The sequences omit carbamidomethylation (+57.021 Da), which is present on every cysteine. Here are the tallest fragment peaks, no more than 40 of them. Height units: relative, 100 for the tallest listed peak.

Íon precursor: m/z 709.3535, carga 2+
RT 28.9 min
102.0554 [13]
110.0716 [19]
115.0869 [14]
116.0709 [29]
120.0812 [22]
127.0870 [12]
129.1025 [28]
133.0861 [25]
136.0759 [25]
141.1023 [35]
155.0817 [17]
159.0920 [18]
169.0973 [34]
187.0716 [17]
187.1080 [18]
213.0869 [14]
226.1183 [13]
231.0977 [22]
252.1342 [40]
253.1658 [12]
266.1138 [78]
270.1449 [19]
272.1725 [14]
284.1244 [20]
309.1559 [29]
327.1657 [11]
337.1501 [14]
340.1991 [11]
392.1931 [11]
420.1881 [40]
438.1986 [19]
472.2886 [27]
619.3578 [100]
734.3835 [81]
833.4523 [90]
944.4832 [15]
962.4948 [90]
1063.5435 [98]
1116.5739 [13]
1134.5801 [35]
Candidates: {"EGPATEVDFSLRP": "99%"}
Chemical formula: C62H96N16O22; Calculated monoisotopic mass: 1416.6885 Da; Backbone bonds with an ion: 10 of 12; Organism: Homo sapiens; Precursor neutral mass: 1416.692 Da
Peaks accounted for:
| m/z | ion |
|---|---|
| 619.36 | y5 |
| 1063.54 | y9 |
| 833.45 | y7 |
| 962.49 | y8 |
| 734.38 | y6 |
| 266.11 | b3-18 |
| 252.13 | int(PAT-18) |
| 141.10 | int(PA-28) |
| 1134.58 | y10 |
| 169.10 | int(PA) |
| 116.07 | y1 |
| 472.29 | y4 |
| 231.10 | int(TE) |
| 120.08 | F immonium |
| 284.12 | b3 |
| 270.14 | int(PAT) |
| 438.20 | b5-18 |
| 187.07 | b2 |
| 155.08 | int(GP) |
| 944.48 | y8-18 |
| 272.17 | y2 |
| 337.15 | b4-18 |
| 213.09 | int(TE-18) |
| 102.06 | a1 |
| 1116.57 | y10-18 |
| 226.12 | int(GPA) |
| 127.09 | int(GP-28) |
| 327.17 | int(GPAT) |

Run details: The sample originates from Homo sapiens. HLA-DQ was affinity purified with anti-DQ antibody SPV-L3, and peptides were acid eluted and desalted on C18 tips. Analysis used nano-LC on a PepMap C18 15 cm column with a 45 min gradient, Q Exactive data-dependent MS/MS, and MaxQuant label-free quantification. Precursors were fragmented using HCD.